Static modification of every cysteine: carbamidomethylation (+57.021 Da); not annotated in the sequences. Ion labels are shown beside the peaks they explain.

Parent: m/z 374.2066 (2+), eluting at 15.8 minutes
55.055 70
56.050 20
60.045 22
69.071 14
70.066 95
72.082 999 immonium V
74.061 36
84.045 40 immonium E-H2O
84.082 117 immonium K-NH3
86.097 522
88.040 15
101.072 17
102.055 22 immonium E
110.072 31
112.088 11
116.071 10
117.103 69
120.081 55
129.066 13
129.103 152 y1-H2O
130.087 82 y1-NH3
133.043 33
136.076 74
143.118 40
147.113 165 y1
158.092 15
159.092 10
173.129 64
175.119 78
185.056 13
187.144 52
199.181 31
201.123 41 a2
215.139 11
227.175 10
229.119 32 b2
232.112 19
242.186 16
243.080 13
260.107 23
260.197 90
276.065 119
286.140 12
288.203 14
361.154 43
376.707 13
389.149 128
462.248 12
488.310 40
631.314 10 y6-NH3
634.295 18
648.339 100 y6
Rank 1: VEAMAVK, toss-up
Observed mass: 746.399 Da

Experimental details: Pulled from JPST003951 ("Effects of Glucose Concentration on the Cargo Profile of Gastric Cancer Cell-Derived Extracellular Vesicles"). This one is from Mus musculus. Conditions of this sample: strain: GAN-KP gastric cancer cells; material: extracellular vesicles from conditioned medium. Digested with trypsin. The peptides were measured on Q Exactive.